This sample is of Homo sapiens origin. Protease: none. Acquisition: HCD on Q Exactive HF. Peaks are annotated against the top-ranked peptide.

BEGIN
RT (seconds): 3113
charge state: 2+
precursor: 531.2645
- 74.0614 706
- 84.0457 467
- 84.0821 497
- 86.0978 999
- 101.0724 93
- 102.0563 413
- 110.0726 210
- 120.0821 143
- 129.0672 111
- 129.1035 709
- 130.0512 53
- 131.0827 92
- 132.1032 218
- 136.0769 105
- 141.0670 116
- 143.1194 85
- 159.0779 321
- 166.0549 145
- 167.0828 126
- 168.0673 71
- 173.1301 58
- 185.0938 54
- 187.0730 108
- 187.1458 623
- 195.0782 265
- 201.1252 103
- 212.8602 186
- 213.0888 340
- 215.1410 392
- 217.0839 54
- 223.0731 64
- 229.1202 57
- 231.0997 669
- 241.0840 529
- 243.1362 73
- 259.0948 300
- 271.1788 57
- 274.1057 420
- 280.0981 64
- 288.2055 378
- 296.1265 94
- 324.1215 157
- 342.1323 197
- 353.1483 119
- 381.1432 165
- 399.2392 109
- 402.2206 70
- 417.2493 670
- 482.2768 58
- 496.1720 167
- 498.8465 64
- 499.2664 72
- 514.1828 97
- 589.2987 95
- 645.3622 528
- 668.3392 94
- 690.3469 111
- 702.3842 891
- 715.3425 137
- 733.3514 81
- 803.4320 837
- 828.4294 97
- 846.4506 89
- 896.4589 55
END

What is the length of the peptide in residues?
9 residues.

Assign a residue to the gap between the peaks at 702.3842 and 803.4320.
The step is 101.0478; threonine (T) has residue mass 101.0477 and matches it.

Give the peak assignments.
Imm-T	74.0614
Imm-E-H2O	84.0457
Imm-L/I	86.0978
a1+	102.0563
int TG-CO	131.0827
y1+	132.1032
int TG-H2O	141.0670
int TG	159.0779
int DI-CO	201.1252
int IE-CO	215.1410
int DI	229.1202
a2+	231.0997
b2-H2O+	241.0840
int IE	243.1362
b2+	259.0948
y2-NH3+	271.1788
int TGD	274.1057
y2+	288.2055
b3-H2O+	342.1323
y3-H2O+	399.2392
y7++	402.2206
y3+	417.2493
b5-H2O+	514.1828
y5+	645.3622
y6+	702.3842
y7+	803.4320

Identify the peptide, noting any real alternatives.
  EETGDIERL	0.99

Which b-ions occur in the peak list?
b2.

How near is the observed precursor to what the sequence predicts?
Calculated m/z 531.2591 implies an error of +10.1 ppm.